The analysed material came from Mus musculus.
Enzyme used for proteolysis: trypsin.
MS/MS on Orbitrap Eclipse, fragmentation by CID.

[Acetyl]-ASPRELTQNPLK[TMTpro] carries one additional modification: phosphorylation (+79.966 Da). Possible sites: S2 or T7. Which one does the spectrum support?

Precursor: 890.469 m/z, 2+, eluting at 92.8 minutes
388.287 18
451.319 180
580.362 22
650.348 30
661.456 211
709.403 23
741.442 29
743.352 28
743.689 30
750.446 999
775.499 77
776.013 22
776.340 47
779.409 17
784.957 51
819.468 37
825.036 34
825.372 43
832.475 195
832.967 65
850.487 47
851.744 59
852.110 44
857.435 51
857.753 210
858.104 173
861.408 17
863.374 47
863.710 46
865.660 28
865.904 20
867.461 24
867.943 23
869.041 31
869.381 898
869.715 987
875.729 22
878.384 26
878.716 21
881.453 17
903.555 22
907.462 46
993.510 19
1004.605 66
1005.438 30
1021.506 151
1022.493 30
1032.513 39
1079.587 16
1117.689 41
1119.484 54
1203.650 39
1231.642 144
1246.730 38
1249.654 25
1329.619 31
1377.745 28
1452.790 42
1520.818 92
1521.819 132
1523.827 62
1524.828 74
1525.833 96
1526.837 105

The site that agrees with y10^2 at 750.446, b6 at 776.340 and y6 at 1004.605 is S2 and not T7. The location is S2: [Acetyl]-AS[Phospho]PRELTQNPLK[TMTpro].

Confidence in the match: 0.99
Annotation:
451.319: y1
661.456: y3
741.442: y10-H2O^2
750.446: y10^2
775.499: y4
776.340: b6
779.409: b7-H3PO4
784.957: y11-H3PO4^2
903.555: y5
907.462: b8-H3PO4
1004.605: y6
1005.438: b8
1021.506: b9-H3PO4
1117.689: y7
1119.484: b9
1231.642: b11-H3PO4
1246.730: y8
1329.619: b11